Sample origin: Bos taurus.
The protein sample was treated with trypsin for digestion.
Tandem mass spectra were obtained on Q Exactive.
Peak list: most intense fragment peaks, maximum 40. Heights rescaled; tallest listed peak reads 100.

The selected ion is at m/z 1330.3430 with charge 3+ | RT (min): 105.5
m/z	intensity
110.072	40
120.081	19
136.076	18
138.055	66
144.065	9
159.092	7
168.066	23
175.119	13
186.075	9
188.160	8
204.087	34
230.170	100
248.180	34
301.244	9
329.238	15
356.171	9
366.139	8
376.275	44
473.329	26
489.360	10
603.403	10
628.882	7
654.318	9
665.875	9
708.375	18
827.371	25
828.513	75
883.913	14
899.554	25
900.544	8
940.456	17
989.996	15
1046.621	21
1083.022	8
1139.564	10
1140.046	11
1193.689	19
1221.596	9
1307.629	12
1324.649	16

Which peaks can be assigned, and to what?
376.28 = y1 +K[TMT6plex], 489.36 = y2 +L, 603.40 = y3 +N, 828.51 = y5 +PQ, 899.55 = y6 +A, 1046.62 = y7 +F, 1193.69 = y8 +F, 665.88 = y9(2+) +H, 329.24 = b1 +[TMT6plex]-V, 708.38 = b4 +TYD, 1307.63 = b9, 654.32 = b9(2+), 827.37 = b12(2+) +AC[Carbamidomethyl]D, 883.91 = b13(2+) +L, 940.46 = b14(2+) +L, 990.00 = b15(2+) +V, 301.24 = a1, 356.17 = internal FAH, 110.07 = immonium H, 120.08 = immonium F, 136.08 = immonium Y, 230.17 = tag ion

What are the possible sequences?
[TMT6plex]-VTYDVNRDDAC[Carbamidomethyl]DLLVANNYFAHFFAPQNLK[TMT6plex]
Confidence: 0.99

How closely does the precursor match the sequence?
Theoretical m/z 1330.3401; mass error +2.2 ppm.